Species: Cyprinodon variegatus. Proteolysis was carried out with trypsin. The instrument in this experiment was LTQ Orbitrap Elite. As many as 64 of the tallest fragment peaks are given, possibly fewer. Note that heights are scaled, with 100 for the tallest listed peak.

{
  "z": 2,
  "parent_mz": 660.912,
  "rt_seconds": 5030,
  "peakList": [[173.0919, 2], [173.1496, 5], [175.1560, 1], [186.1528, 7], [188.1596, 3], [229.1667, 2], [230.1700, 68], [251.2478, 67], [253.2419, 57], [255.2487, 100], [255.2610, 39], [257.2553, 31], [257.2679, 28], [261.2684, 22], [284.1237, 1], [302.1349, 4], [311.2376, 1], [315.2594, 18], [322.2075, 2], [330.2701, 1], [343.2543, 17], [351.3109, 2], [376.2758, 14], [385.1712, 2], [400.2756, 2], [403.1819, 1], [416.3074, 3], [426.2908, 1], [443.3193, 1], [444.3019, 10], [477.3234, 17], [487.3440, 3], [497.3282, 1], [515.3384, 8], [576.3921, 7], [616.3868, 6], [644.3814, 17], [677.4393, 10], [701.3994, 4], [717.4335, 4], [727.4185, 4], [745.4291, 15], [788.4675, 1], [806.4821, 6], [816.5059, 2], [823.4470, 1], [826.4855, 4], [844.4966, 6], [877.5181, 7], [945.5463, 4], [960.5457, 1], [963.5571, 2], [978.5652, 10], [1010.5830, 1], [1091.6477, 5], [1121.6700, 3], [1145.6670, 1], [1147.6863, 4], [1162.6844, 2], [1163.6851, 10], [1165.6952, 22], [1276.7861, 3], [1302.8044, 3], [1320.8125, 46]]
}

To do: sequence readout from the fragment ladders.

The precursor at m/z 660.912, charge 2+, has a neutral mass of 1319.809 Da.

Beginning at water plus a proton (19.018), read the y ions from the C-terminus:
y1 376.2758: +357.2580 = K(+229.16)
y2 477.3234: +101.0476 = T
y3 576.3921: +99.0687 = V
y4 677.4393: +101.0472 = T
y5 806.4821: +129.0428 = E
y6 877.5181: +71.0360 = A
y7 978.5652: +101.0471 = T
Last y ion to MH+: 342.25 = L/I with the terminal +229.16

b ions read from the N-terminal end; the starting point is a proton (1.007):
b1 343.2543: +342.2470 = L/I with the terminal +229.16
b2 444.3019: +101.0476 = T
b3 515.3384: +71.0365 = A
b4 644.3814: +129.0430 = E
b5 745.4291: +101.0477 = T
b6 844.4966: +99.0675 = V
b7 945.5463: +101.0497 = T
Going from the last b ion to the whole peptide (MH+ minus water): 357.26 = K(+229.16)

Peptide: (tmt)-LTAETVTK(tmt) | calculated mass: 1319.807 Da. The steps do not tell L from I, so the letters chosen there are not shown by the ladders.

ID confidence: high
Annotation: 376.2758 is y1+; 477.3234 is y2+; 576.3921 is y3+; 677.4393 is y4+; 806.4821 is y5+; 877.5181 is y6+; 978.5652 is y7+; 343.2543 is b1+; 444.3019 is b2+; 515.3384 is b3+; 644.3814 is b4+; 745.4291 is b5+; 844.4966 is b6+; 945.5463 is b7+; 788.4675 is y5-H2O+; 426.2908 is b2-H2O+; 497.3282 is b3-H2O+; 727.4185 is b5-H2O+; 826.4855 is b6-H2O+; 315.2594 is a1+; 416.3074 is a2+; 487.3440 is a3+; 616.3868 is a4+; 717.4335 is a5+; 816.5059 is a6+; 1320.8125 is prec+; 284.1237 is int. TAE-H2O; 302.1349 is int. TAE; 403.1819 is int. TAET; 230.1700 is intact tag